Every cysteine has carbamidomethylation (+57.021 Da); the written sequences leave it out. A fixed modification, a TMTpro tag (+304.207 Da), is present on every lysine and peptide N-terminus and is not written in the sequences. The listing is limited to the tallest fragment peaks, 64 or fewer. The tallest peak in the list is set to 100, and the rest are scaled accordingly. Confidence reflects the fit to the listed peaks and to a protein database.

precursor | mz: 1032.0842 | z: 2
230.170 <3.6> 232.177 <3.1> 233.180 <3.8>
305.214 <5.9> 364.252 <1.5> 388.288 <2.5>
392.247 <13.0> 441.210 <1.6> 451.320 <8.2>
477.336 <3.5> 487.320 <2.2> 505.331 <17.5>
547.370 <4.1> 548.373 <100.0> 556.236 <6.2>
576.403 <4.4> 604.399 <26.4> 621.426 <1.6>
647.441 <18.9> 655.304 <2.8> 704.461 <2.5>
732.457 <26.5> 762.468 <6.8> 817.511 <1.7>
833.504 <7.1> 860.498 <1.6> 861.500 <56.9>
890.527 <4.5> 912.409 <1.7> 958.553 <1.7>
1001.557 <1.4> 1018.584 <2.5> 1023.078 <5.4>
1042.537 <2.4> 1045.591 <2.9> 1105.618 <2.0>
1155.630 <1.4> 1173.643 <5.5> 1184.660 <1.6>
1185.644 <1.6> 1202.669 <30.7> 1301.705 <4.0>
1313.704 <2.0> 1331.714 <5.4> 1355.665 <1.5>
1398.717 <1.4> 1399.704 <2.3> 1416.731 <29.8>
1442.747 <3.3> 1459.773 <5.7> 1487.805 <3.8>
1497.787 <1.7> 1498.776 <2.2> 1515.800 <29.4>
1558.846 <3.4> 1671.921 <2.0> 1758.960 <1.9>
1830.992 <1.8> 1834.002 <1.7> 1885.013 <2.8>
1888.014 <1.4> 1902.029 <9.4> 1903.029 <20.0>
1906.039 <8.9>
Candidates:
1) SLVQEPSQQDVPK, probability 99%
Modified residues: only the fixed ones
Formula: C78[13C]14H153N19[15N]4O29
Error: -0.8 ppm
Annotation:
| m/z | ion |
|---|---|
| 305.214 | cleaved tag |
| 364.252 | a1 |
| 392.247 | b1 |
| 441.210 | int. PSQQ |
| 451.320 | y1 |
| 477.336 | a2 |
| 487.320 | b2-18 |
| 505.331 | b2 |
| 548.373 | y2 |
| 556.236 | int. PSQQD |
| 576.403 | a3 |
| 604.399 | b3 |
| 647.441 | y3 |
| 655.304 | int. PSQQDV |
| 704.461 | a4 |
| 732.457 | b4 |
| 762.468 | y4 |
| 833.504 | a5 |
| 861.500 | b5 |
| 890.527 | y5 |
| 958.553 | b6 |
| 1001.557 | y6-17 |
| 1018.584 | y6 |
| 1023.078 | p-18(2+) |
| 1045.591 | b7 |
| 1105.618 | y7 |
| 1155.630 | b8-18 |
| 1173.643 | b8 |
| 1184.660 | y8-18 |
| 1185.644 | y8-17 |
| 1202.669 | y8 |
| 1301.705 | b9 |
| 1313.704 | y9-18 |
| 1331.714 | y9 |
| 1398.717 | b10-18 |
| 1399.704 | b10-17 |
| 1416.731 | b10 |
| 1442.747 | y10-17 |
| 1459.773 | y10 |
| 1487.805 | a11 |
| 1497.787 | b11-18 |
| 1498.776 | b11-17 |
| 1515.800 | b11 |
| 1558.846 | y11 |
| 1671.921 | y12 |

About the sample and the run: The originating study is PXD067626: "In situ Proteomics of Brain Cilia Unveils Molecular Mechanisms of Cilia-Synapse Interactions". Sample: Mus musculus. Recorded for this sample: extract: streptavidin-enriched biotinylated proteins; fraction: fraction 5. Protease for the digest: trypsin. Precursors were fragmented using HCD.